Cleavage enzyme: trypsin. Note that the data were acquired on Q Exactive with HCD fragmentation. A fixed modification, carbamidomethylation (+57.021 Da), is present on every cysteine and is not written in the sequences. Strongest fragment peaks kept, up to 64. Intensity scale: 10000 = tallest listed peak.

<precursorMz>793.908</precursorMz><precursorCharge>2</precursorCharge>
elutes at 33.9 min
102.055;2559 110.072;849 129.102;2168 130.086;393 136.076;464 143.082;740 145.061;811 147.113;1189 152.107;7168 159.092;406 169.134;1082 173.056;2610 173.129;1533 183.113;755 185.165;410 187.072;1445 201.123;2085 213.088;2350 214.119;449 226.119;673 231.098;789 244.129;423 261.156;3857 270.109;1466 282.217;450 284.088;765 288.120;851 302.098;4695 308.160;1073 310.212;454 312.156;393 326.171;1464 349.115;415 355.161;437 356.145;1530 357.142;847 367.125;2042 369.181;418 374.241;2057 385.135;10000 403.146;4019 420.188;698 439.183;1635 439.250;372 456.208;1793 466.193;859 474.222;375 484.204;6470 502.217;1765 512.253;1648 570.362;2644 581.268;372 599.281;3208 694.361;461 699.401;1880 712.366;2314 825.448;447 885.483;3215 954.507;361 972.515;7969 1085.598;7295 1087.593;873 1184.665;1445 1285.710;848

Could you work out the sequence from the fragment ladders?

The uncharged mass of the precursor at m/z 793.908 (2+) is 1585.801 Da.

Here is the y series, read from the C-terminus and starting from water plus a proton (19.018):
y1 147.113: +128.095 = K
y2 261.156: +114.043 = N
y3 374.241: +113.085 = L/I
y 570.362: +196.121 = possibly P + V (order not shown)
y 699.401: +129.039 = E
y 885.483: +186.082 = W
y 972.515: +87.032 = S
y 1085.598: +113.083 = L/I
y 1184.665: +99.067 = V
y 1285.710: +101.045 = T
Going from the last y ion to the whole peptide (MH+): 301.10 = possibly D + W (order not shown)

b ions, from the N-terminus, starting at a proton (1.007):
b2 173.056: +172.049 = possibly D + G (order not shown)
b3 302.098: +129.042 = E
b4 403.146: +101.048 = T
b5 502.217: +99.071 = V

These steps get as far as [gap 172.049]ETVLSWE[gap 196.121]LNK, leaving the gaps open. I and L are not distinguished.

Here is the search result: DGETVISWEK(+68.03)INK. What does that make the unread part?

172.049 Da is DG, whose residues add up to 172.048.
196.121 Da is K(+68.03), whose residues add up to 196.121.
The whole peptide comes to 1585.799 Da, against 1585.801 measured.

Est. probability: 0.99
Ion assignments: 147.113 [y1+ +K], 261.156 [y2+ +N], 374.241 [y3+ +I], 570.362 [y4+ +K(+68.03)], 699.401 [y5+ +E], 885.483 [y6+ +W], 972.515 [y7+ +S], 1085.598 [y8+ +I], 1184.665 [y9+ +V], 1285.710 [y10+ +T], 173.056 [b2+ +DG], 302.098 [b3+ +E], 403.146 [b4+ +T], 502.217 [b5+ +V], 129.102 [y1-H2O+], 130.086 [y1-NH3+], 244.129 [y2-NH3+], 954.507 [y7-H2O+], 284.088 [b3-H2O+], 385.135 [b4-H2O+], 484.204 [b5-H2O+], 145.061 [a2+], 474.222 [a5+], 173.129 [internal TV-CO], 183.113 [internal TV-H2O], 187.072 [internal GE], 201.123 [internal TV], 213.088 [internal ET-H2O], 231.098 [internal ET], 270.109 [internal GET-H2O], 282.217 [internal K(+68.03)I-CO], 288.120 [internal GET], 308.160 [internal EK(+68.03)-H2O], 310.212 [internal K(+68.03)I], 326.171 [internal EK(+68.03)], 512.253 [internal WEK(+68.03)], 599.281 [internal SWEK(+68.03)], 102.055 [Imm-E], 159.092 [Imm-W]